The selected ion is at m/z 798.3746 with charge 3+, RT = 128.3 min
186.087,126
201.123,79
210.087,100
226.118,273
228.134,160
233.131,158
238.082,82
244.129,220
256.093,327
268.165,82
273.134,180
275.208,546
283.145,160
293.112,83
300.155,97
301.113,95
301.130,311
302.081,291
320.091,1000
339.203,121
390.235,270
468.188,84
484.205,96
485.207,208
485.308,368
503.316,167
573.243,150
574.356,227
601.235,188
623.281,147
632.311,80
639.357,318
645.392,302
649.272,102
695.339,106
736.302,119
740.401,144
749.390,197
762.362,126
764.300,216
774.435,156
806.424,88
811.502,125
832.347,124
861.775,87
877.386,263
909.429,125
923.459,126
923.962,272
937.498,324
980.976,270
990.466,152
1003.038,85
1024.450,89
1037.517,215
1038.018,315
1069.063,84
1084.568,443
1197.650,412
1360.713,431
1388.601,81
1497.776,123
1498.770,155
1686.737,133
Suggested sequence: DGM(+15.99)IDGQYHYLFYEAALDKK - confident, 99%
PTMs: oxidation on M3
Chemical formula: C109H157N25O34S
Monoisotopic mass: 2392.1045 Da
Mass error: -1.1 ppm
Backbone bonds with an ion: 14 of 19
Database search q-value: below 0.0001
Protein's organism: Chlorobaculum tepidum
Neutral mass: 2392.102 Da
Fragment assignments: y2 275.208, y3 390.235, y4 503.316, y5 574.356, y6 645.392, y7 774.435, y8 937.498, y9 1084.568, y10 1197.650, y11 1360.713, y12 1497.776, y12++ 749.390, y15++ 923.459, y16++ 980.976, y17++ 1037.517, b3 320.091, y4-H2O 485.308, b3-CH4SO 256.093, b3-H2O 302.081, b5-CH4SO 484.205, b8-CH4SO 832.347, internal-GQ 186.087, internal-DK 244.129, internal-YH-CO 273.134, internal-YE 293.112, internal-ALD 300.155, internal-DGQ 301.113, internal-YH 301.130, y15++ isotope 923.962, y17++ isotope 1038.018, y12 isotope 1498.770

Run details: The sample was sourced from Chlorobaculum tepidum TLS. Recorded for this sample: material: whole cell lysate; time: 40 hours post incubation. Protease: trypsin. Fragmentation type: HCD.